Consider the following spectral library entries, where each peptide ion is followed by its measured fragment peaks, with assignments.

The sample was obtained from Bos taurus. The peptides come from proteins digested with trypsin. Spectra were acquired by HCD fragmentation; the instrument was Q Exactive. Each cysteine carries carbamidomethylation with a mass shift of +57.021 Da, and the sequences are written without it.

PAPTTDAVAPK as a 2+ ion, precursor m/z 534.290
x=141.102 y=496 a2
x=147.113 y=170 y1
x=155.082 y=59
x=169.097 y=408 b2
x=171.076 y=46
x=171.113 y=117 int(AV)
x=175.087 y=50
x=175.119 y=167
x=199.108 y=126 int(PT)
x=215.139 y=46
x=218.150 y=42
x=226.119 y=132
x=226.156 y=59 y2-H2O
x=235.107 y=491
x=240.098 y=70
x=244.166 y=291 y2
x=258.146 y=44
x=263.103 y=93
x=272.172 y=109
x=282.144 y=48
x=303.962 y=49
x=304.004 y=84
x=315.202 y=126 y3
x=319.173 y=205
x=320.175 y=323
x=413.712 y=173
x=415.181 y=108 int(PTTD)
x=432.194 y=55
x=433.207 y=86
x=434.282 y=50
x=450.245 y=999 y9^2
x=485.309 y=68 y5
x=486.216 y=64
x=516.241 y=121
x=561.245 y=95
x=562.239 y=121
x=585.284 y=90 int(PTTDAV)
x=600.337 y=75 y6
x=618.321 y=83
x=628.333 y=62
x=637.323 y=44
x=638.312 y=76
x=656.326 y=177
x=690.288 y=93
x=691.292 y=116
x=701.384 y=292 y7
x=729.364 y=54
x=738.370 y=103
x=746.379 y=82
x=769.379 y=44
x=787.310 y=57
x=788.309 y=91
x=802.426 y=305 y8
x=804.329 y=111
x=805.333 y=281
x=806.323 y=121
x=812.410 y=51
x=826.415 y=58
x=843.464 y=145
x=844.454 y=59
x=879.425 y=74
x=899.483 y=664 y9
x=970.517 y=51 y10
x=971.525 y=60 y10 13C
Match confidence: 99%

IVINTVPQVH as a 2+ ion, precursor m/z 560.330
x=143.118 y=140
x=147.113 y=483
x=157.133 y=149
x=171.113 y=163
x=173.128 y=195
x=175.119 y=214
x=183.114 y=138
x=185.128 y=307
x=185.165 y=658 a2
x=187.108 y=189
x=187.144 y=138
x=197.128 y=204
x=201.124 y=676
x=204.135 y=150
x=213.159 y=381 b2
x=215.138 y=448
x=218.150 y=126
x=219.150 y=166
x=226.119 y=208
x=229.118 y=511
x=242.151 y=107
x=243.134 y=308
x=247.146 y=124
x=255.145 y=116 y2
x=260.197 y=247
x=276.065 y=115
x=288.084 y=237
x=300.155 y=392
x=303.984 y=344
x=314.134 y=175
x=314.173 y=153
x=315.168 y=116 int(NTV)
x=325.186 y=113 int(VPQ)
x=342.202 y=141
x=414.242 y=103
x=421.217 y=130
x=439.227 y=99
x=456.319 y=112
x=480.257 y=999 y4
x=527.356 y=143
x=533.300 y=279
x=568.297 y=116
x=572.244 y=110
x=579.325 y=154 y5
x=584.272 y=141
x=603.309 y=147
x=642.383 y=175
x=648.335 y=438
x=655.322 y=165
x=692.357 y=177
x=695.307 y=126
x=719.318 y=231
x=740.366 y=149
x=777.377 y=641
x=794.416 y=251 y7
x=802.414 y=136
x=805.442 y=155
x=859.427 y=132
x=872.368 y=218
x=890.458 y=380
x=907.489 y=189 y8
x=934.478 y=177
x=987.485 y=189
x=1005.517 y=146
Match confidence: 98%

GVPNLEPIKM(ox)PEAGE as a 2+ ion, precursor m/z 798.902
x=147.113 y=150
x=148.061 y=52 y1
x=185.166 y=58
x=205.081 y=71 y2
x=212.103 y=483
x=213.086 y=86
x=216.350 y=466
x=226.155 y=78 a3
x=227.103 y=99
x=228.136 y=77
x=229.130 y=52
x=244.165 y=253
x=262.142 y=96
x=276.119 y=56 y3
x=280.164 y=57
x=298.140 y=52 int(PEA)
x=304.005 y=75
x=323.135 y=48
x=325.186 y=363 int(PNL)
x=339.239 y=84 int(PIK)
x=357.250 y=122
x=373.168 y=53
x=389.181 y=64 y7^2
x=407.227 y=66
x=408.231 y=72
x=426.235 y=144
x=437.203 y=109 y8-NH3^2
x=444.202 y=52
x=454.229 y=678 int(PNLE)
x=481.276 y=82 b5
x=486.275 y=108 int(PIKM(ox))
x=494.239 y=62 y9^2
x=502.214 y=329 y5
x=520.257 y=53
x=582.322 y=82 a6
x=583.306 y=65
x=593.294 y=51 b6-NH3
x=610.319 y=112 b6
x=618.819 y=104
x=664.365 y=59 int(PNLEPI)
x=688.858 y=117 y13-CH4SO^2
x=711.843 y=72 y13-H2O^2
x=712.362 y=113
x=720.853 y=366 y13^2
x=777.340 y=103 y7
x=783.406 y=91
x=792.461 y=57
x=921.485 y=82
x=922.475 y=64
x=923.485 y=244 y9-CH4SO
x=939.494 y=66
x=969.462 y=56 y9-H2O
x=980.436 y=72
x=980.922 y=87
x=987.481 y=999 y9
x=1039.515 y=61
x=1052.532 y=63
x=1058.441 y=60
x=1058.981 y=75
x=1095.580 y=50 b10
x=1098.509 y=104 y10-H2O
x=1116.525 y=118 y10
x=1149.589 y=53
x=1229.606 y=124 y11
Match confidence: 95%

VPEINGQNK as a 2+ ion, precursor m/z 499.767
x=143.118 y=115
x=147.113 y=124 y1
x=169.134 y=88 a2
x=171.113 y=59
x=175.119 y=343
x=195.089 y=92
x=197.128 y=87 b2
x=199.072 y=100
x=199.108 y=101
x=207.124 y=74
x=215.915 y=230
x=225.099 y=112
x=227.066 y=109
x=227.102 y=194
x=235.119 y=118
x=253.093 y=187
x=267.113 y=111
x=269.635 y=63
x=272.172 y=69
x=274.187 y=177
x=296.167 y=74
x=310.106 y=138
x=321.175 y=83
x=322.186 y=69
x=327.150 y=77
x=328.114 y=58
x=345.224 y=589
x=369.684 y=66
x=374.101 y=304
x=441.714 y=123
x=446.236 y=64 y4
x=447.167 y=63
x=450.232 y=999 y8^2
x=457.136 y=155
x=461.208 y=95
x=475.149 y=75
x=476.717 y=104
x=508.288 y=623
x=525.244 y=70
x=525.745 y=78
x=560.280 y=161 y5
x=565.294 y=66
x=591.327 y=236
x=592.209 y=88
x=604.294 y=68
x=609.335 y=594
x=617.286 y=84
x=619.310 y=60
x=641.337 y=75
x=643.315 y=73
x=646.336 y=67
x=673.363 y=285 y6
x=686.328 y=160
x=692.370 y=100
x=700.340 y=225
x=702.351 y=103
x=703.357 y=209
x=756.370 y=102
x=802.406 y=273 y7
x=815.369 y=205
x=850.424 y=59
x=899.455 y=180 y8
x=900.475 y=93
x=921.390 y=120
Match confidence: 99%

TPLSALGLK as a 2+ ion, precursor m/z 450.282
x=141.066 y=77
x=141.102 y=66
x=147.113 y=240 y1
x=157.134 y=64
x=158.092 y=212
x=169.061 y=166
x=171.113 y=336 a2
x=175.119 y=425
x=183.112 y=73
x=183.150 y=267
x=186.088 y=182
x=197.128 y=148
x=199.108 y=187 b2
x=200.140 y=310
x=201.124 y=431
x=211.144 y=149
x=215.138 y=90
x=217.276 y=162
x=217.302 y=317
x=229.117 y=135
x=243.134 y=63
x=254.150 y=112
x=257.139 y=222
x=260.195 y=73 y2
x=285.135 y=701
x=300.641 y=70
x=303.996 y=118
x=305.162 y=127
x=312.193 y=75 b3
x=317.217 y=98 y3
x=322.188 y=999
x=324.145 y=159
x=336.145 y=115
x=337.684 y=64
x=354.158 y=235
x=358.174 y=89
x=365.183 y=104
x=372.167 y=314
x=390.755 y=89 y8-H2O^2
x=399.759 y=910 y8^2
x=433.218 y=147
x=443.240 y=70
x=453.226 y=419
x=458.298 y=99
x=459.299 y=136
x=471.237 y=417
x=501.337 y=123 y5
x=564.315 y=957
x=571.360 y=255
x=588.373 y=759 y6
x=600.281 y=351
x=656.314 y=68
x=657.300 y=115
x=670.432 y=408
x=674.324 y=147
x=675.339 y=221
x=692.369 y=65
x=701.456 y=648 y7
x=714.359 y=140
x=732.370 y=162
x=749.400 y=273
x=750.388 y=90
x=785.356 y=181
x=798.508 y=160 y8
Match confidence: 99%